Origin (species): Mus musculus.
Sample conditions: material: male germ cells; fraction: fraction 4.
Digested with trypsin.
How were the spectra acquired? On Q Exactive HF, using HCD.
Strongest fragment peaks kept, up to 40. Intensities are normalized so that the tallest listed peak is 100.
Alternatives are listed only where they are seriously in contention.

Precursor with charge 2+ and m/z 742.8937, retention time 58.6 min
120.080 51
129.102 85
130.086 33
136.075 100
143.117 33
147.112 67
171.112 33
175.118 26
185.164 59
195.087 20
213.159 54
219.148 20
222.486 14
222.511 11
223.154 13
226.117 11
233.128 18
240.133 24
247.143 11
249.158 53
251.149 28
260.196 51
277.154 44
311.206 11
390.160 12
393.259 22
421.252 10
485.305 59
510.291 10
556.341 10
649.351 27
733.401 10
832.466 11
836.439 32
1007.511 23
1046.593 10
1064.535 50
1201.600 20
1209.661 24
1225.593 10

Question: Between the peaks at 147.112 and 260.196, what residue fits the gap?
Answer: With a residue mass of 113.084, leucine or isoleucine (L/I) matches the gap of 113.084.

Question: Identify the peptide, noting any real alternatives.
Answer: AVLHGPFNPYELK
Posterior probability: 99%

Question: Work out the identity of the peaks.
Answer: 136.075 = imm(Y), 129.102 = y1-H2O, 147.112 = y1, 185.164 = VL-CO internal, 213.159 = VL internal, 260.196 = y2, 120.080 = imm(F), 1064.535 = y9, 130.086 = y1-NH3, 143.117 = a2, 171.112 = b2, 836.439 = b8, 251.149 = LH internal, 649.351 = y5, 1007.511 = y8, 393.259 = a4, 195.087 = HG internal, 1201.600 = y10, 223.154 = LH-CO internal, 421.252 = b4, 1225.593 = b11

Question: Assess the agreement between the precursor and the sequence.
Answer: That is an error of -6.4 ppm, since the calculated m/z is 742.8985.